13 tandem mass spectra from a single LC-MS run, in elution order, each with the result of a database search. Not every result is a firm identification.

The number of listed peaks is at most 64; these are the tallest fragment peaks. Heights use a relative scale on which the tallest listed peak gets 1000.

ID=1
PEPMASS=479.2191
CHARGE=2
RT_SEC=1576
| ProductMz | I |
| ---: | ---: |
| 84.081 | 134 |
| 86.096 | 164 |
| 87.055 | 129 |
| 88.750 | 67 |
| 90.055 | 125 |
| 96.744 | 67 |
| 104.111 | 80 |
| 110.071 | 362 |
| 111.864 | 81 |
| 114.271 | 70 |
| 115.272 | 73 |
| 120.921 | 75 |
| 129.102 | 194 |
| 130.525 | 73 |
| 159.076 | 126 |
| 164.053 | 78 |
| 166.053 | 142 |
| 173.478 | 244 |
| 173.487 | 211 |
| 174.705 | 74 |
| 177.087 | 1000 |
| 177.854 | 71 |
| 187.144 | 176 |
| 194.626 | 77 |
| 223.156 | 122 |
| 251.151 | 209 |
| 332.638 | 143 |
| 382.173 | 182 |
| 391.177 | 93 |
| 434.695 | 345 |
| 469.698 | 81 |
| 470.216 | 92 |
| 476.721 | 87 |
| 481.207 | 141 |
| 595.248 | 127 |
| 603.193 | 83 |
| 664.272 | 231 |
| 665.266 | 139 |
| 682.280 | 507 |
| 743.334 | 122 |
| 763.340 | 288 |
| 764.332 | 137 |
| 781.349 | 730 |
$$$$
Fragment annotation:
y1 +A: 90.06
y2 +S: 177.09
b2 +HL: 251.15
b4 +DD: 481.21
b5 +N: 595.25
b6 +S: 682.28
b7 +V: 781.35
b7^2: 391.18
b8^2 +S: 434.70
y2-H2O: 159.08
b6-H2O: 664.27
b6-H2O^2: 332.64
b7-H2O: 763.34
b7-H2O^2: 382.17
a2: 223.16
precursor-H2O^2: 470.22
imm(L/I): 86.10
imm(N): 87.06
imm(H): 110.07
Call: HLDDNSVSA, 95%

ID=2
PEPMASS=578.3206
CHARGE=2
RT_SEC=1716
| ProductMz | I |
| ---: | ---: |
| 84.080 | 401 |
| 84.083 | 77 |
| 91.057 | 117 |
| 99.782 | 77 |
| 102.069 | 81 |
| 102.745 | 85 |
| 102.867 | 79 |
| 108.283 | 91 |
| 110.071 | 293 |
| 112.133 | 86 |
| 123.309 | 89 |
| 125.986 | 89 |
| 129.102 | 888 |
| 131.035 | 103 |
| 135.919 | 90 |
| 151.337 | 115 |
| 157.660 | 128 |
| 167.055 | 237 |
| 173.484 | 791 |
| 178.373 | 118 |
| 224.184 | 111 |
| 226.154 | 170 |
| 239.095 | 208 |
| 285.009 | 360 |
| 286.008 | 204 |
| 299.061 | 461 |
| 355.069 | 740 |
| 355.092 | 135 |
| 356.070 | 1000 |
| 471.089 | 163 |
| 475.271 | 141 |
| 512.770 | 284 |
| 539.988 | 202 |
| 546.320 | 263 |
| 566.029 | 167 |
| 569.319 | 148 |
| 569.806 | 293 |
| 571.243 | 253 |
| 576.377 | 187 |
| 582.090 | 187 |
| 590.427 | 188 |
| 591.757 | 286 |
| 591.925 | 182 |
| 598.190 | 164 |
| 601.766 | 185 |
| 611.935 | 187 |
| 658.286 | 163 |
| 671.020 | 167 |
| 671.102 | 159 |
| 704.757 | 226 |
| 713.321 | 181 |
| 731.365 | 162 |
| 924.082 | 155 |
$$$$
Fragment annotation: no assignments
Call: not identified

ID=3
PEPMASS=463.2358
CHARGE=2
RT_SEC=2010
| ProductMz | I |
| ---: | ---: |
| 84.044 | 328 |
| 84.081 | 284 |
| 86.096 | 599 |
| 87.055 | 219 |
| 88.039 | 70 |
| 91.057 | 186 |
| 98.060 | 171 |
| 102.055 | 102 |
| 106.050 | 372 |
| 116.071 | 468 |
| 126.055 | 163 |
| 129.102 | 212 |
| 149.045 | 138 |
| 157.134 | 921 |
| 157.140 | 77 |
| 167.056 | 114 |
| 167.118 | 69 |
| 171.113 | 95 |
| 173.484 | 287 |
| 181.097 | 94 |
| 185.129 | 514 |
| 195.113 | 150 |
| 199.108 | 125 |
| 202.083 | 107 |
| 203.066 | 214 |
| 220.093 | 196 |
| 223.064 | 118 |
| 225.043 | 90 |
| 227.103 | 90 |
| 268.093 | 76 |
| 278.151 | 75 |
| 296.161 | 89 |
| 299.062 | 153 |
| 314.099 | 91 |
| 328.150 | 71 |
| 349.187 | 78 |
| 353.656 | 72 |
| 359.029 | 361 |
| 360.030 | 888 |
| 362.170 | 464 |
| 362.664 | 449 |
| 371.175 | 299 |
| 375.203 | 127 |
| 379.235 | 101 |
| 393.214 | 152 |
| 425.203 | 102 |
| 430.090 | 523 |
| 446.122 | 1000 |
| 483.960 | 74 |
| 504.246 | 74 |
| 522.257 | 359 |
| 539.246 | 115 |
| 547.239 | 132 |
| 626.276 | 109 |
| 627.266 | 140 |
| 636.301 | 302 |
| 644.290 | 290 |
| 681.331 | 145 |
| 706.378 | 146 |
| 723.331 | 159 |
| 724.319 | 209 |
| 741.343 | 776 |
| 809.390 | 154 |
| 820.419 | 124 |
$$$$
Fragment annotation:
y1 +S: 106.05
y2 +N: 220.09
y5 +PTE: 547.24
y6 +P: 644.29
y7 +P: 741.34
b2 +AL: 185.13
b4 +PP: 379.24
b7 +PTE: 706.38
b8 +N: 820.42
y1-H2O: 88.04
y2-H2O: 202.08
y2-NH3: 203.07
y6-H2O: 626.28
y6-NH3: 627.27
y7-H2O: 723.33
y7-NH3: 724.32
b2-H2O: 167.12
a2: 157.13
internal PPT-H2O: 278.15
internal PPT: 296.16
internal PTE: 328.15
internal PPPT: 393.21
internal PPTE: 425.20
internal PPPTE: 522.26
internal PPTEN: 539.25
internal PPPTEN: 636.30
imm(E-H2O): 84.04
imm(L/I): 86.10
imm(N): 87.06
imm(E): 102.06
Call: ALPPPTENS, 90%

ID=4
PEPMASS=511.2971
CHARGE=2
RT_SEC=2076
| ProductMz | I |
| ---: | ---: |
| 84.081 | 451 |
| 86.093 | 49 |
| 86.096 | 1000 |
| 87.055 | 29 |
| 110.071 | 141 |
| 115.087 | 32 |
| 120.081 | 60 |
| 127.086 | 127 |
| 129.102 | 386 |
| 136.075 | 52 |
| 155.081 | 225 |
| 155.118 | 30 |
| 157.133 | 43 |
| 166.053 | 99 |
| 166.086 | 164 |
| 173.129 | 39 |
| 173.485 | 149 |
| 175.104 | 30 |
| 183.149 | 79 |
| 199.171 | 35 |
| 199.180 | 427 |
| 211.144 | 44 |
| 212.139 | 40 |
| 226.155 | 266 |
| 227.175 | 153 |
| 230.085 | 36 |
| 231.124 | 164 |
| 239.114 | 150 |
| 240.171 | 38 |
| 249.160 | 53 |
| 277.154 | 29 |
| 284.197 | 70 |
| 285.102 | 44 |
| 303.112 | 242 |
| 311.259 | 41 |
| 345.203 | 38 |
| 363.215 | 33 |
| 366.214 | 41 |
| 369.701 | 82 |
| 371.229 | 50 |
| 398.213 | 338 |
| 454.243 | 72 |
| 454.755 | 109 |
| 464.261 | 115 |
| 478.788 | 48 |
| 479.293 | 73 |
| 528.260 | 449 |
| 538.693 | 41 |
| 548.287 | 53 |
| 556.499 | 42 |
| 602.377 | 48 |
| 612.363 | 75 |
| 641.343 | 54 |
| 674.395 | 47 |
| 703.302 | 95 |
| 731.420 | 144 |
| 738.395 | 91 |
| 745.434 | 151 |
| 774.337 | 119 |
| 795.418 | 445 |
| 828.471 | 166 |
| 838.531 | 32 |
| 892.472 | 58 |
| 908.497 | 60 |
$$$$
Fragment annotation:
y1 +M(ox): 166.05
y2 +H: 303.11
y4 +PK: 528.26
y5 +L: 641.34
y6 +P: 738.40
y6^2: 369.70
y7 +G: 795.42
y7^2: 398.21
y8 +L: 908.50
y8^2: 454.76
b2 +IL: 227.18
b3 +G: 284.20
y2-CH4SO: 239.11
y2-H2O: 285.10
y4-CH4SO: 464.26
y6-CH4SO: 674.40
y7-CH4SO: 731.42
y7-CH4SO^2: 366.21
b8-H2O: 838.53
a2: 199.18
internal GP-CO: 127.09
internal GP: 155.08
internal PL-CO: 183.15
internal PL: 211.14
internal PK: 226.16
internal PKH: 363.22
imm(K-NH3): 84.08
imm(L/I): 86.10
imm(H): 110.07
Call: ILGPLPKHM(ox), 99%

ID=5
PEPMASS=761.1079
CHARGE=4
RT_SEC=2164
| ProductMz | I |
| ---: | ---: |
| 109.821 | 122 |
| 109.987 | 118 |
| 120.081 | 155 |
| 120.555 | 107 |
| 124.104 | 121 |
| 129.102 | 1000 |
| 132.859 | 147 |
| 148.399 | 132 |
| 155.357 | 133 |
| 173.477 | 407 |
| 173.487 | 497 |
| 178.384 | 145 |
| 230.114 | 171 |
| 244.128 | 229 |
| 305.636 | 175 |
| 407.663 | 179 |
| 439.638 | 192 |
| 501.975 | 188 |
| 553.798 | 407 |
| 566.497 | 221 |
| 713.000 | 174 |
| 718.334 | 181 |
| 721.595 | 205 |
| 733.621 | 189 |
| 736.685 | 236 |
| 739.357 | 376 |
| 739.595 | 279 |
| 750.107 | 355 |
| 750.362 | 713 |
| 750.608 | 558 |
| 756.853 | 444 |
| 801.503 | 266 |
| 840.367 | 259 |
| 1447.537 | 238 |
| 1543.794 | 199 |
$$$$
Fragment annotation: no assignments
Call: not identified

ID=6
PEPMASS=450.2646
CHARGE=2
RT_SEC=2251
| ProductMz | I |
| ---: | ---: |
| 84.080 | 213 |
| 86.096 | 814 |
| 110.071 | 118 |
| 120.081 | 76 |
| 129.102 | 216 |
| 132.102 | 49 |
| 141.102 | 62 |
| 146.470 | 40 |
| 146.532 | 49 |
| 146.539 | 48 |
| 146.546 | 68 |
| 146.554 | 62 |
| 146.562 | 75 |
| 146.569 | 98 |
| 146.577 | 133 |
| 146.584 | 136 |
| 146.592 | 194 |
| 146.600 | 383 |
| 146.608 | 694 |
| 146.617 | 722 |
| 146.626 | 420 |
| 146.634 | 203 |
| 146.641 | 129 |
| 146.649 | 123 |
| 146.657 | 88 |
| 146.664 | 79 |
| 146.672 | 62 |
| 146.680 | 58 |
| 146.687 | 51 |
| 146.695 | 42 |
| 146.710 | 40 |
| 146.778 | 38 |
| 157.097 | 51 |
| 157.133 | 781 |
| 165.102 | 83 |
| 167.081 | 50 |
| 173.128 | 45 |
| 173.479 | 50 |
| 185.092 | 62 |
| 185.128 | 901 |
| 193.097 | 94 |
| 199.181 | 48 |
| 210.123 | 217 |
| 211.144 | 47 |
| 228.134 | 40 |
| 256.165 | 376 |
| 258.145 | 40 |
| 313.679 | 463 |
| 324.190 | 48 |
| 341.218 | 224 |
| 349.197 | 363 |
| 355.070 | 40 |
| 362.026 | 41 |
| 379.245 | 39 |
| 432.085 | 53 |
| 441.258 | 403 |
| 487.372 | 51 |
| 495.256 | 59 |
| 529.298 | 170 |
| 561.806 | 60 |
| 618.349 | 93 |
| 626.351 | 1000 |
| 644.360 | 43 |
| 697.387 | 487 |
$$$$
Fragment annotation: no assignments
Call: no reliable match

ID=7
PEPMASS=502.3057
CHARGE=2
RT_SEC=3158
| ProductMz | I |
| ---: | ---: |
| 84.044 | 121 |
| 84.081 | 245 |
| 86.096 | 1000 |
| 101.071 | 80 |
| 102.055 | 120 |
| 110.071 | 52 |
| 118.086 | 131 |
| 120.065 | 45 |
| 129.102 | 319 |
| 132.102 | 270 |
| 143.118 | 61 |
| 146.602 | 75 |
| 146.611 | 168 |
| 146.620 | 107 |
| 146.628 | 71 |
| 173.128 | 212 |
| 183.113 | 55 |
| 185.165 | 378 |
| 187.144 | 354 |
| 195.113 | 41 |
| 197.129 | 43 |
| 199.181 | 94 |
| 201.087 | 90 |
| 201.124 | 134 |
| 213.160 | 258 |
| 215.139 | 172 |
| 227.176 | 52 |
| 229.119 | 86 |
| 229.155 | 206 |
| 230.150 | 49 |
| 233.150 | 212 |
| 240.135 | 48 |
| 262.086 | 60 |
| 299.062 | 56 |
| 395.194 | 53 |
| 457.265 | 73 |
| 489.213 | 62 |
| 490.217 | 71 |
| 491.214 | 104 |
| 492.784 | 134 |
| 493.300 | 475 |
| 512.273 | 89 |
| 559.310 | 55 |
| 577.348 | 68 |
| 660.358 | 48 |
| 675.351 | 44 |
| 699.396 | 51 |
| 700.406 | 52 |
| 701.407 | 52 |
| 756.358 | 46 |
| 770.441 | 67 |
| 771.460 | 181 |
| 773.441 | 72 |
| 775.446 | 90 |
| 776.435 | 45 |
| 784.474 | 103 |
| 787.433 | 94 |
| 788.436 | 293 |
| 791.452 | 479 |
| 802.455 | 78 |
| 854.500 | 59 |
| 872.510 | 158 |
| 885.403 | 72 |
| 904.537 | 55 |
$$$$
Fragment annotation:
y1 +L: 132.10
y2 +T: 233.15
y7: 791.45
y8 +I: 904.54
b2 +VI: 213.16
b7: 771.46
b8 +T: 872.51
y2-H2O: 215.14
y5-H2O: 559.31
y7-H2O: 773.44
b8-H2O: 854.50
a2: 185.17
precursor-H2O^2: 493.30
internal LS-CO: 173.13
internal LS-H2O: 183.11
internal LS: 201.12
imm(E-H2O): 84.04
imm(K-NH3): 84.08
imm(L/I): 86.10
imm(E): 102.06
Call: VITLSKETL, 85% / other, 15%

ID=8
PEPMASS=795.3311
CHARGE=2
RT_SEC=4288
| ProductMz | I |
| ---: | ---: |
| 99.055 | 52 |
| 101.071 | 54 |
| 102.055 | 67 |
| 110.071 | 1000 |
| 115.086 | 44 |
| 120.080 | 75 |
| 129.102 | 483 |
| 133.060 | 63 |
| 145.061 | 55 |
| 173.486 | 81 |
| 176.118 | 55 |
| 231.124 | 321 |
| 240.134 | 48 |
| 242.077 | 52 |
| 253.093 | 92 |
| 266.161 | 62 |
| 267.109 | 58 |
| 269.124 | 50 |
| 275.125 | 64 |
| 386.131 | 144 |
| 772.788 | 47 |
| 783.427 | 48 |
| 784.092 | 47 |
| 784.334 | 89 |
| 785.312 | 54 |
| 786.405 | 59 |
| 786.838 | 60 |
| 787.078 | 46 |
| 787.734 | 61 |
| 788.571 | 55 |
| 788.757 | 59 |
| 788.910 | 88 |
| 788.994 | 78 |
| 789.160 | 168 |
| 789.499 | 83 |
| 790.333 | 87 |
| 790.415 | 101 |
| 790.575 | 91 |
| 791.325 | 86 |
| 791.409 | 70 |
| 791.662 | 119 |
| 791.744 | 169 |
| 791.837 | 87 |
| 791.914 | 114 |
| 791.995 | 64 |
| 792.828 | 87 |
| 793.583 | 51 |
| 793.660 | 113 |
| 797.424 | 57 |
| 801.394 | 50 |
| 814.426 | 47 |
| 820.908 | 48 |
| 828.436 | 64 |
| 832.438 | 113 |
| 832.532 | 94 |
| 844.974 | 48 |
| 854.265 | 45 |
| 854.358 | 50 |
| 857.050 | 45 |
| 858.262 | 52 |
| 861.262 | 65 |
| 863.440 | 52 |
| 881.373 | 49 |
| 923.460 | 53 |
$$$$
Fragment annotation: no assignments
Call: unidentified

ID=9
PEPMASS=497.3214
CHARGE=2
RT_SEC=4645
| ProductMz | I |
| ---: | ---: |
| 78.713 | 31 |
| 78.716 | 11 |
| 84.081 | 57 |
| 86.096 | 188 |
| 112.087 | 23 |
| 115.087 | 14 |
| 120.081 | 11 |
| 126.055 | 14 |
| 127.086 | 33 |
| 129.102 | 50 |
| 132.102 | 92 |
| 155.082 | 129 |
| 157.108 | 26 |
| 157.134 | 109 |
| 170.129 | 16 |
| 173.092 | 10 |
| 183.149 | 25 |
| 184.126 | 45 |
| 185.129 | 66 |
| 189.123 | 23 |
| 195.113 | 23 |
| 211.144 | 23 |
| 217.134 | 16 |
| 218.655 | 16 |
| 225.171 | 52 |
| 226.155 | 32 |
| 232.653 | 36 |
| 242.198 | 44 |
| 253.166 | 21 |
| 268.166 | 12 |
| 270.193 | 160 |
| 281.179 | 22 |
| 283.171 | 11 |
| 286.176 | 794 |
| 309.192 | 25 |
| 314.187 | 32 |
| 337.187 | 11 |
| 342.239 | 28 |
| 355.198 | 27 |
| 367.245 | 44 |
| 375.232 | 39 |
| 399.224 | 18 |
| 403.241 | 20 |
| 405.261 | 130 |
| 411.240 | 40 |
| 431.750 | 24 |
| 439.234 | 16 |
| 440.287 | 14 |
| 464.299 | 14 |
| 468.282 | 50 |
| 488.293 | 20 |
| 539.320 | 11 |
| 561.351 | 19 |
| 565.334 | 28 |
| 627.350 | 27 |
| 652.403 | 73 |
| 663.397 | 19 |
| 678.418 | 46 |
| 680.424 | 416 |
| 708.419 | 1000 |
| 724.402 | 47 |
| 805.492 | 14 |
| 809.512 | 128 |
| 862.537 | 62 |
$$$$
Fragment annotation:
y1 +I: 132.10
y3 +PL: 342.24
y7: 809.51
y7^2: 405.26
b2 +AL: 185.13
b5 +PKE: 539.32
b6 +L: 652.40
b7^2 +P: 375.23
b8 +L: 862.54
a2: 157.13
imm(K-NH3): 84.08
imm(L/I): 86.10
Call: ALPKELPLI, 65% / other, 35%
Likely interfering peptide: RLPPPFPGL/2 at m/z 497.30, with y2 189.12, b2 270.19, y3 286.18, b3 367.25, b4 464.30, b5 561.35, y6 627.35, b6 708.42, y7 724.40

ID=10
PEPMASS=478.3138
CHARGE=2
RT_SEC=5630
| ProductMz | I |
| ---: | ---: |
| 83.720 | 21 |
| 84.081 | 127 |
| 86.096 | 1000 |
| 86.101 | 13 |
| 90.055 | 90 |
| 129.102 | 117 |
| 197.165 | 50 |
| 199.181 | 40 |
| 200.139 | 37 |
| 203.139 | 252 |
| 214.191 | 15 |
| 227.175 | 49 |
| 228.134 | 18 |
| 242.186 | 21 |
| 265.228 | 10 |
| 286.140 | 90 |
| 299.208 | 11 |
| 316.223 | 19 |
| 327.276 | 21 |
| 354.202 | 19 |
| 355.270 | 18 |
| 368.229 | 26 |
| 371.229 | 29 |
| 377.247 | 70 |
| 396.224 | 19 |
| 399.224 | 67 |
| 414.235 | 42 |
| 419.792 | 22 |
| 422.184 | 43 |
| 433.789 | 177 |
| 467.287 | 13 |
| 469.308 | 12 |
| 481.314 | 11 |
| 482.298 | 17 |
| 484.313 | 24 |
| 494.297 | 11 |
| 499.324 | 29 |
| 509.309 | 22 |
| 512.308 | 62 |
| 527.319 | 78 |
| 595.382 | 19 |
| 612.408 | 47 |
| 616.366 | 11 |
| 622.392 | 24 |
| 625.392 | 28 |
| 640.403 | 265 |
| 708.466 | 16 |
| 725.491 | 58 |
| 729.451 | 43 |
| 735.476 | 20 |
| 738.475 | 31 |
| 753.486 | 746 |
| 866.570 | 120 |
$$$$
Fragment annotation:
y1 +A: 90.06
y2 +L: 203.14
y3 +L: 316.22
b2 +KL: 242.19
b3 +G: 299.21
b4 +D: 414.24
b5 +L: 527.32
b6 +L: 640.40
b7 +L: 753.49
b7^2: 377.25
b8 +L: 866.57
b8^2: 433.79
b4-H2O: 396.22
b5-H2O: 509.31
b6-H2O: 622.39
b7-H2O: 735.48
a2: 214.19
a5: 499.32
a6: 612.41
a7: 725.49
precursor-H2O^2: 469.31
internal LL-CO: 199.18
internal LL: 227.18
internal LGD: 286.14
internal LGDL: 399.22
imm(K-NH3): 84.08
imm(L/I): 86.10
Call: KLGDLLLLA, 98%

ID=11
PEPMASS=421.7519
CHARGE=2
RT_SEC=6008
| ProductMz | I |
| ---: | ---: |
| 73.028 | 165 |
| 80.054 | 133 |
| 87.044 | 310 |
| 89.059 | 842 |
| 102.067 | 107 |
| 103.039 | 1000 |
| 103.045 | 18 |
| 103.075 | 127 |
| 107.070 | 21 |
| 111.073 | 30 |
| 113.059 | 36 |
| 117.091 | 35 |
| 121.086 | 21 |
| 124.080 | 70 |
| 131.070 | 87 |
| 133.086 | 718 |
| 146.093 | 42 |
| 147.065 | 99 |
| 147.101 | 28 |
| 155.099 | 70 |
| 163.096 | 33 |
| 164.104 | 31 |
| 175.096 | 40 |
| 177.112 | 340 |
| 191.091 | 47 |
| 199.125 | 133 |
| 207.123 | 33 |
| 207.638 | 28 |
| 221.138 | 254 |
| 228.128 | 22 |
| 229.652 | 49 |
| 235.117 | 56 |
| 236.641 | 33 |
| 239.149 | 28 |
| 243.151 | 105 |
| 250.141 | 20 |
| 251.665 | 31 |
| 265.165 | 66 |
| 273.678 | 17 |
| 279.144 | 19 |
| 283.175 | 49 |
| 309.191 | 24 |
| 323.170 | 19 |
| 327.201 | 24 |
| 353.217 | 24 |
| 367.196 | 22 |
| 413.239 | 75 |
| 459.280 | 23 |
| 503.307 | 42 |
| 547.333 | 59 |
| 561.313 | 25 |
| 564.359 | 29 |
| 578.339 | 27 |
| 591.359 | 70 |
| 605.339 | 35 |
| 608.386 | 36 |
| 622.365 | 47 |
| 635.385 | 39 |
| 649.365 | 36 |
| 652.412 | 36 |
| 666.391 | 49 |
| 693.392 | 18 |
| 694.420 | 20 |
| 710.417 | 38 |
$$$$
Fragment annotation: no assignments
Call: unidentified

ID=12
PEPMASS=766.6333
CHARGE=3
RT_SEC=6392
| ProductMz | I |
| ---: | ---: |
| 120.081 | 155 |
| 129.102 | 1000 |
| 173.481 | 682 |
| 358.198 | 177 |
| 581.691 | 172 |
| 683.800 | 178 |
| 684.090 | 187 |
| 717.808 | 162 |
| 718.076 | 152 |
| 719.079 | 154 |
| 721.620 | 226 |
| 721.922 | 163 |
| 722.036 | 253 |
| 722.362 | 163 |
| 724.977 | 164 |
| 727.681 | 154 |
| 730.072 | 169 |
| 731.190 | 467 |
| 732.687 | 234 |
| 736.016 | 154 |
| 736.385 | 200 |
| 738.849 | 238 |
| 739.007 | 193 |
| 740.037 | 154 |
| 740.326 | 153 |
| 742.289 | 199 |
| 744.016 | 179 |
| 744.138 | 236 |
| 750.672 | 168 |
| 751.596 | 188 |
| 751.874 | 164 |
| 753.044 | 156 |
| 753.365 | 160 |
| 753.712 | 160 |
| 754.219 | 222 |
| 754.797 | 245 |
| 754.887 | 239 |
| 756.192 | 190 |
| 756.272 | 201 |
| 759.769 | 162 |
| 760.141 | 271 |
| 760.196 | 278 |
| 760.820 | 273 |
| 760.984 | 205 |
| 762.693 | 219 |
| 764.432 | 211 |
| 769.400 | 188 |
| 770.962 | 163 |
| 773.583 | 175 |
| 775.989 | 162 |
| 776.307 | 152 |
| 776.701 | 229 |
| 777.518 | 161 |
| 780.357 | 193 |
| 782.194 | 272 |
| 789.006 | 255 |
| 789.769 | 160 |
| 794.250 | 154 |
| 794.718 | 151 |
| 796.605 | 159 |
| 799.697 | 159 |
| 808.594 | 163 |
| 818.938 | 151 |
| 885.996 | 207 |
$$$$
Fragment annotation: no assignments
Call: not identified

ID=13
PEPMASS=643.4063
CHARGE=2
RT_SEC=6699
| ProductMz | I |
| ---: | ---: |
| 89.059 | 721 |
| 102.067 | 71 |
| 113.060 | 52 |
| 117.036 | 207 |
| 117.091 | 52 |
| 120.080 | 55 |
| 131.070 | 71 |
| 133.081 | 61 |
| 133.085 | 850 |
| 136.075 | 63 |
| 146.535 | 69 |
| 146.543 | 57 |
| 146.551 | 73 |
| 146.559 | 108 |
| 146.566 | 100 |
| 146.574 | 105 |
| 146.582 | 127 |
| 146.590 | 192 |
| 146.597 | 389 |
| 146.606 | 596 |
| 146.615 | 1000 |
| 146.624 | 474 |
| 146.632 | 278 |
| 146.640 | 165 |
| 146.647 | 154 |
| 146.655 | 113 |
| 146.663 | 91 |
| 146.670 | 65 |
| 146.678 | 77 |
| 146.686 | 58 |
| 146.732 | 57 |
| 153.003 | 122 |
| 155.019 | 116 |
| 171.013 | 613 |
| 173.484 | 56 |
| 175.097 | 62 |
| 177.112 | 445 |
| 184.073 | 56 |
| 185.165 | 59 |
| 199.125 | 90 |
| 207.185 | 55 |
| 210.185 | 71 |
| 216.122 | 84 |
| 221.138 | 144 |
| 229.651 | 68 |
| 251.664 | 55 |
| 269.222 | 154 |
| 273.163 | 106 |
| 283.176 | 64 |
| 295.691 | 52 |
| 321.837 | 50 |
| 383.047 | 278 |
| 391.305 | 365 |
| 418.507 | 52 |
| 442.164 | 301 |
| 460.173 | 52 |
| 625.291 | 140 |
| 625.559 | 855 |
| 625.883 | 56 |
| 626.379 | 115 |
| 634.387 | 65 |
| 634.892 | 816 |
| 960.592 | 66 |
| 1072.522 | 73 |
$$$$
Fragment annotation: no assignments
Call: unassigned

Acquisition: The sample material stems from Homo sapiens. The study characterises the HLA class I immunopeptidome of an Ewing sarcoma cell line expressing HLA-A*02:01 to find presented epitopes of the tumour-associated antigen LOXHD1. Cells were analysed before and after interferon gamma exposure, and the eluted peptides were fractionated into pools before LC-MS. Undigested sample; no protease applied. These are HCD spectra acquired on Orbitrap Fusion.